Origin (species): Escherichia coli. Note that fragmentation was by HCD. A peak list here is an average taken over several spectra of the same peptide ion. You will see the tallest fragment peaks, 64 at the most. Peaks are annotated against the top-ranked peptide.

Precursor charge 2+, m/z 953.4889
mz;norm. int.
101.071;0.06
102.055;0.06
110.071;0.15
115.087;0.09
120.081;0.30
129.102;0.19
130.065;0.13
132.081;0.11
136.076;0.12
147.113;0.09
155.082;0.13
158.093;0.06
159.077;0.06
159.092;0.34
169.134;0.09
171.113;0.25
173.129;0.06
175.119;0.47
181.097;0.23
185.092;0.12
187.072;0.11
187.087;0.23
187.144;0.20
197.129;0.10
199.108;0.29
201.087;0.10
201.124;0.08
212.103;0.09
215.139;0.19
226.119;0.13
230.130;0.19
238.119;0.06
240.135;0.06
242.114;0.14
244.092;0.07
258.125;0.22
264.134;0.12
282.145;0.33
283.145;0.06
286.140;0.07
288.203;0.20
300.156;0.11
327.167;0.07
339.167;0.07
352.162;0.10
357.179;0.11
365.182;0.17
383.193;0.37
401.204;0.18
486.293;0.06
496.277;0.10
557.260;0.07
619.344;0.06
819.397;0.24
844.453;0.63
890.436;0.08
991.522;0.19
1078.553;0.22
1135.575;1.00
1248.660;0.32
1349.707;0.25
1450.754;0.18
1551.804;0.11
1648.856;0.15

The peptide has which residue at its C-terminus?
Arginine [R].

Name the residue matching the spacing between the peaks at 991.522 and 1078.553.
The two peaks differ by 87.031; this matches serine (S), residue mass 87.032.

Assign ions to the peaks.
* 101.07 = immonium Q
* 102.06 = immonium E
* 120.08 = immonium F
* 158.09 = y1-NH3
* 159.09 = immonium W
* 171.11 = internal IG
* 175.12 = y1
* 181.10 = internal PT-H2O
* 187.14 = internal TI-CO
* 197.13 = internal TI-H2O
* 199.11 = internal PT
* 215.14 = internal TI
* 226.12 = internal PQ
* 230.13 = a2
* 258.13 = b2
* 282.15 = internal PTT-H2O
* 283.15 = internal PTT-H2O 13C
* 288.20 = y2
* 300.16 = internal PTT
* 327.17 = internal PQT
* 401.20 = internal PTTT
* 557.26 = internal PQTTE
* 619.34 = y5
* 844.45 = y7
* 991.52 = y8
* 1078.55 = y9
* 1135.58 = y10
* 1248.66 = y11
* 1349.71 = y12
* 1450.75 = y13
* 1551.80 = y14
* 1648.86 = y15

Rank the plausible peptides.
AWPTTTIGSFPQTTEIR
ID confidence: confident, 99%
Could also be: none close